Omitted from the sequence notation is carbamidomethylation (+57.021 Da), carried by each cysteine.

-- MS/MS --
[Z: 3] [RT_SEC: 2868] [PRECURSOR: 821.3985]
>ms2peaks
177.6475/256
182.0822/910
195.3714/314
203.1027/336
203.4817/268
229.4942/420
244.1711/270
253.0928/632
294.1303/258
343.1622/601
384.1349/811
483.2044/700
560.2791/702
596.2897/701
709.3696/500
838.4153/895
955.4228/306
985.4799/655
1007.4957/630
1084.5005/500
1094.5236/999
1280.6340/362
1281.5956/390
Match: DHMVLLEFVTAAGITHGMDELY [90%]
Modifications: none | Molecular formula: C110H168N26O34S2 | Monoisotopic mass: 2461.1658 Da | Intensity explained: 51% | Bonds covered: 9 of 21 | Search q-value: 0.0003 | Measured neutral mass: 2461.174 Da | Cleavage: one end was not made by the enzyme
Peak identities: 182.0822 [y1] | 838.4153 [b7] | 384.1349 [b3] | 596.2897 [b5] | 483.2044 [b4] | 985.4799 [b8] | 253.0928 [b2] | 709.3696 [b6] | 1084.5005 [b20²⁺]

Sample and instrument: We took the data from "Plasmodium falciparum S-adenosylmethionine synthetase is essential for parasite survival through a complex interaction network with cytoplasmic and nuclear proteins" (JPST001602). Experimental condition: organism: Plasmodium falciparum; strain: NF54; extract: streptavidin pull-down of biotinylated proteins; method: nanoLC-MS/MS Orbitrap Exploris 480 DDA positive mode. Proteins were digested with trypsin. Fragmentation: HCD.